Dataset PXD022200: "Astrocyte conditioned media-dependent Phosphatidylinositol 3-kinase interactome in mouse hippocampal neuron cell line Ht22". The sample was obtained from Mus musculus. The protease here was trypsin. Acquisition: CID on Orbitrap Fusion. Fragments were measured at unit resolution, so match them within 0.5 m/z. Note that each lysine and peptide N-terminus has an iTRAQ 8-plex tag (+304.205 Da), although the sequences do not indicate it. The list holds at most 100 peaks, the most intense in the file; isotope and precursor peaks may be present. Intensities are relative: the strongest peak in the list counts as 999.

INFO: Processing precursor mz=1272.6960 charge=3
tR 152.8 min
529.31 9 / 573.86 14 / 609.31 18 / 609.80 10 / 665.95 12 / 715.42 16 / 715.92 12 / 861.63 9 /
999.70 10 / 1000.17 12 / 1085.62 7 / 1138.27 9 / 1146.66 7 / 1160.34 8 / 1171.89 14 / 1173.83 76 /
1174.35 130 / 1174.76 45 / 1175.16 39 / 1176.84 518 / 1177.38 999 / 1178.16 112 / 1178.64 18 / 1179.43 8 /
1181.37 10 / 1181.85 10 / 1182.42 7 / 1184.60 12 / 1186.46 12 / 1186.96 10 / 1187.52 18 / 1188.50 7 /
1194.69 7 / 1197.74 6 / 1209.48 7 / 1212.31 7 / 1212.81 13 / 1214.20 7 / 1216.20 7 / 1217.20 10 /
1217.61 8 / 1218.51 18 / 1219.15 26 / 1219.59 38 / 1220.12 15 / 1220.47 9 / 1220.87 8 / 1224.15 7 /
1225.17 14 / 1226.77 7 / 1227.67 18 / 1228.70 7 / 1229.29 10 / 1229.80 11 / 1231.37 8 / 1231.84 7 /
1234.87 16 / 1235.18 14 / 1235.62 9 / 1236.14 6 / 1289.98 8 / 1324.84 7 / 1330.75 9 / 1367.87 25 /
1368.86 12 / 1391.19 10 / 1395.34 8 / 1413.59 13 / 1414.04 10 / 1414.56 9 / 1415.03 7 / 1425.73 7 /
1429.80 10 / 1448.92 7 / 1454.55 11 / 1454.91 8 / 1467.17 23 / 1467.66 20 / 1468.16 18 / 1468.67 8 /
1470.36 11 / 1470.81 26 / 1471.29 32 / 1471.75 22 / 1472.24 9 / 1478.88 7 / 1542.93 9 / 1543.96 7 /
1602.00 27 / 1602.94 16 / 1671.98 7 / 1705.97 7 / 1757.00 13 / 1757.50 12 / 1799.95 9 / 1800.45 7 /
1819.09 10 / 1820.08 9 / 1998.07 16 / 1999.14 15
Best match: GNPNTESAAALVIYLPEVAPHPVYFPALEK (0.60)
Neutral mass: 3815.066 Da
Peaks accounted for: 1602.00 [y11] | 1367.87 [y9] | 1602.94 [y11 isotope] | 1368.86 [y9 isotope]